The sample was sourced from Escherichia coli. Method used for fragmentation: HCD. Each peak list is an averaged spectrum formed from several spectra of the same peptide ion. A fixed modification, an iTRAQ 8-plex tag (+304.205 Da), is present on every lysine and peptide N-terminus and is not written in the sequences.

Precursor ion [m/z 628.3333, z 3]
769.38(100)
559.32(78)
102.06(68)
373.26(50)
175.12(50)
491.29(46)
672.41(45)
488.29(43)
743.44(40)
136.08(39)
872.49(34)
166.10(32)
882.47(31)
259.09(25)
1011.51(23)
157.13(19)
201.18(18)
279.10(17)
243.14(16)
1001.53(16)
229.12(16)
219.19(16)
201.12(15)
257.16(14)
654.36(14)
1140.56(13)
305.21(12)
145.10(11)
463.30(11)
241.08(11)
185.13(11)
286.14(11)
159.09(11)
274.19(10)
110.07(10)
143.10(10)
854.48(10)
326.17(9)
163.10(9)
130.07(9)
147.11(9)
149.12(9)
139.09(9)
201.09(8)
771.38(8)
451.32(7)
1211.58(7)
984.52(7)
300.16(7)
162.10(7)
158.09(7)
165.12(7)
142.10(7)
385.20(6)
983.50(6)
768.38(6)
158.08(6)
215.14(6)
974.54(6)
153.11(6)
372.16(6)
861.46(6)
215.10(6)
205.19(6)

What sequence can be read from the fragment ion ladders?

Neutral precursor mass: 1881.978 Da, from m/z 628.3333 at charge 3+.

y series | from C-terminus | start H2O + H+ (19.018):
y1 175.12: +156.10 = R
y2 274.19: +99.07 = V
y3 373.26: +99.07 = V
y4 488.29: +115.03 = D
y5 559.32: +71.03 = A
y6 672.41: +113.09 = L/I
y7 743.44: +71.03 = A
y8 872.49: +129.05 = E
y9 1001.53: +129.04 = E
From the end of the y ladder to the whole peptide (MH+): 881.46 = a gap, not read here

b series (read from the N-terminus; start 1.007, a proton):
b1 491.29: +490.28 = W with the terminal +304.21
b2 654.36: +163.07 = Y
b3 769.38: +115.02 = D
b4 882.47: +113.09 = L/I
b5 1011.51: +129.04 = E
b6 1140.56: +129.05 = E
b7 1211.58: +71.02 = A

Match: WYDLEEALADVVR, calculated mass 1881.978 Da. The mass differences alone cannot distinguish L from I.

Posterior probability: 99%
Peak annotations: 769.38 b3; 559.32 y5; 102.06 imm E; 373.26 y3; 175.12 y1; 491.29 b1; 672.41 y6; 488.29 y4; 743.44 y7; 136.08 imm Y; 872.49 y8; 882.47 b4; 259.09 internal EE; 1011.51 b5; 157.13 internal AL-CO; 279.10 internal YD; 243.14 internal LE; 1001.53 y9; 229.12 internal DL; 201.12 internal DL-CO; 257.16 y2-NH3; 654.36 b2; 1140.56 b6; 305.21 cleaved tag; 463.30 a1; 241.08 internal EE-H2O; 185.13 internal AL; 286.14 internal ADV; 159.09 imm W; 274.19 y2; 854.48 y8-H2O; 201.09 internal EA; 1211.58 b7; 984.52 y9-NH3; 300.16 internal LAD; 158.09 y1-NH3; 385.20 internal EALA; 983.50 y9-H2O; 215.14 internal LE-CO; 215.10 internal DV